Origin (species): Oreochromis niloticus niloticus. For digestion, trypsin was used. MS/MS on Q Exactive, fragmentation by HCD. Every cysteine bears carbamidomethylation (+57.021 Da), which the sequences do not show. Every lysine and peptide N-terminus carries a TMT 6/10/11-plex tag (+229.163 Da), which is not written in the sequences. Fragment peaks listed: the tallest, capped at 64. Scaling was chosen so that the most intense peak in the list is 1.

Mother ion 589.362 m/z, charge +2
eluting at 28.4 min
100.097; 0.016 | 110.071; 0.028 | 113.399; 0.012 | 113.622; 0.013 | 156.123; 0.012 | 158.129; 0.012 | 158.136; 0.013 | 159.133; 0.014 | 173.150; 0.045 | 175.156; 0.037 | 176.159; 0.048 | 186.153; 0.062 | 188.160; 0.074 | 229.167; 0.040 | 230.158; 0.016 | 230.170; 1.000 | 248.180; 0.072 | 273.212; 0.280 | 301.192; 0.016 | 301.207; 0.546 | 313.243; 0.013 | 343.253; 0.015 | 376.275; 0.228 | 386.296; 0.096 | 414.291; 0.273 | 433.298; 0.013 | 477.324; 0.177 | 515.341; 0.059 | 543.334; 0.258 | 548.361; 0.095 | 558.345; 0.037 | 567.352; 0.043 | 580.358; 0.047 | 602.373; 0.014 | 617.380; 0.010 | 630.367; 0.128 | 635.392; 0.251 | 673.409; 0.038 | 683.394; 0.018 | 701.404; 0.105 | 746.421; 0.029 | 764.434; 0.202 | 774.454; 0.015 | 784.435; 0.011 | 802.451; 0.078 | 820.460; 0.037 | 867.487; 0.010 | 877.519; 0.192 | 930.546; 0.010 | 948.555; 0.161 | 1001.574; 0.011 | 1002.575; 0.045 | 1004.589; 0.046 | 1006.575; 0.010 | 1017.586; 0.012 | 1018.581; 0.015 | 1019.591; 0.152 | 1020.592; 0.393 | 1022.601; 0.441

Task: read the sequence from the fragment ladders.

Converting the precursor at m/z 589.362 (2+) to neutral mass gives 1176.709 Da.

y ladder from the C-terminus, baseline water + proton = 19.018:
y1 376.275: +357.257 = K(+229.16)
y2 477.324: +101.049 = T
y3 548.361: +71.037 = A
y4 635.392: +87.031 = S
y5 764.434: +129.042 = E
y6 877.519: +113.085 = L/I
Mass difference, last y ion to MH+: 300.20 = A with the terminal +229.16

For the b series, read from the N-terminus and start from a proton (1.007):
b1 301.207: +300.200 = A with the terminal +229.16
b2 414.291: +113.084 = L/I
b3 543.334: +129.043 = E
b4 630.367: +87.033 = S
b5 701.404: +71.037 = A
b6 802.451: +101.047 = T
The gap from the last b ion to the whole peptide (MH+, less water) is 357.26, which corresponds to K(+229.16)

The matched peptide reads AIESATK and has a calculated mass of 1176.712 Da. The mass differences alone cannot distinguish L from I.

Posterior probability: 99%
What each peak is: y1+ (376.275), y2+ (477.324), y3+ (548.361), y4+ (635.392), y5+ (764.434), y6+ (877.519), b1+ (301.207), b2+ (414.291), b3+ (543.334), b4+ (630.367), b5+ (701.404), b6+ (802.451), y4-H2O+ (617.380), y5-H2O+ (746.421), b5-H2O+ (683.394), b6-H2O+ (784.435), a1+ (273.212), a2+ (386.296), a3+ (515.341), a4+ (602.373), a5+ (673.409), a6+ (774.454), parent-H2O++ (580.358), cleaved tag (230.170)